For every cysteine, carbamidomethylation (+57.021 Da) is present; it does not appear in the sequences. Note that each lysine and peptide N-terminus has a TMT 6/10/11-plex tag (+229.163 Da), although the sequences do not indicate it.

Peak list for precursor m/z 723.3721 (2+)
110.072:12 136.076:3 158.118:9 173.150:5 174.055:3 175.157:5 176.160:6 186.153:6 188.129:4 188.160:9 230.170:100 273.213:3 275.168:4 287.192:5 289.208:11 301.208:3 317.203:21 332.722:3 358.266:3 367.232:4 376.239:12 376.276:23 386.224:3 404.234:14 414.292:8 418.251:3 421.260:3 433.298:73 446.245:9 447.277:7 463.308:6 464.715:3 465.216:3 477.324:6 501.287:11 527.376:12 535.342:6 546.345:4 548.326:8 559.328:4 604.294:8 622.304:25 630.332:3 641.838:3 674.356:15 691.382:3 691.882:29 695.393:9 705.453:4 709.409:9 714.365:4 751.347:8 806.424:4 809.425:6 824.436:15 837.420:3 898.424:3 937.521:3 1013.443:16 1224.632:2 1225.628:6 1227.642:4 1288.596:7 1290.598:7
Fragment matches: 230.170: tag ion; 289.208: a1; 317.203: b1; 358.266: y1-18; 376.239: a2; 376.276: y1; 386.224: b2-18; 404.234: b2; 433.298: y2; 548.326: y3; 604.294: b3-18; 622.304: b3; 695.393: y4; 714.365: precursor-18^2; 751.347: b4; 806.424: y5-18; 824.436: y5; 898.424: b5; 1013.443: b6
Call: SSW(+31.99)EFDGK 90%
Mods: dioxidation on W3
Chemical formula: C59[13C]8H98N12[15N]2O21
Theoretical neutral mass: 1444.7240 Da
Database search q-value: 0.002
Source protein: Titin (Ttn, A2ASS6)
Species: Mus musculus
Neutral mass: 1444.730 Da

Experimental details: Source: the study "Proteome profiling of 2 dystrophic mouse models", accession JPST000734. Species: Mus musculus. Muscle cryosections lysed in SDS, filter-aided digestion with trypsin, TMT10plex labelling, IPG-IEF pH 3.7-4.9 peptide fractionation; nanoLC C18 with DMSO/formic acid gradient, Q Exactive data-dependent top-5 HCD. Conditions of this sample: strain: C57BL/6 background; material: tibialis anterior muscle; health: mixed: healthy and Duchenne muscular dystrophy models; time: 16 weeks of age; multiplexed genotypes: wild type, mdx, mdx52 (3 mice each); fraction: IEF fraction 44. Cleavage enzyme: trypsin. Mass spectrometer: Q Exactive. Fragmentation method: HCD.